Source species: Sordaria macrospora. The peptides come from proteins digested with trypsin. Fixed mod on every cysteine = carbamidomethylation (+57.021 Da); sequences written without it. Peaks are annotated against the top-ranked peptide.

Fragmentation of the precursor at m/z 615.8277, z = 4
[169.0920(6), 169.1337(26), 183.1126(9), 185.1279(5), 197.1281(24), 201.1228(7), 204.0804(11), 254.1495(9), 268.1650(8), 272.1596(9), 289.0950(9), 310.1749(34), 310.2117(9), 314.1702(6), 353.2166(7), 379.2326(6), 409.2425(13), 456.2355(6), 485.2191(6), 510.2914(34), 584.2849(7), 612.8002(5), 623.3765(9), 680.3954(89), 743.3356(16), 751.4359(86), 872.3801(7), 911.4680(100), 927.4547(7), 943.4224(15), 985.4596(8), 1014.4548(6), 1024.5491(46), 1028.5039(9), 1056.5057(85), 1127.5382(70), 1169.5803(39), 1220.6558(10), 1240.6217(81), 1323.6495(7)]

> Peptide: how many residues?
22 residues in total.

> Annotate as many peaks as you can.
- 310.17: y2+ +YK
- 409.24: y3+ +V
- 510.29: y4+ +T
- 623.38: y5+ +I
- 680.40: y6+ +G
- 751.44: y7+ +A
- 911.47: y8+ +C
- 456.24: y8++
- 1024.55: y9+ +L
- 1220.66: y11+ +PV
- 743.34: b6+
- 985.46: b8+ +LE
- 1056.51: b9+ +A
- 1169.58: b10+ +I
- 1240.62: b11+ +A
- 1028.50: a9+
- 169.13: int(PV-CO)
- 183.11: int(TV-H2O)
- 185.13: int(AI)
- 197.13: int(PV)
- 201.12: int(TV)
- 254.15: int(GIT-H2O)
- 268.17: int(APV)
- 272.16: int(GIT)
- 289.10: int(CAG)
- 310.21: int(PVL)
- 314.17: int(LEA)
- 353.22: int(AIAP)

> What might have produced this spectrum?
IPKECDLEAIAPVLCAGITVYK
Certainty: 0.99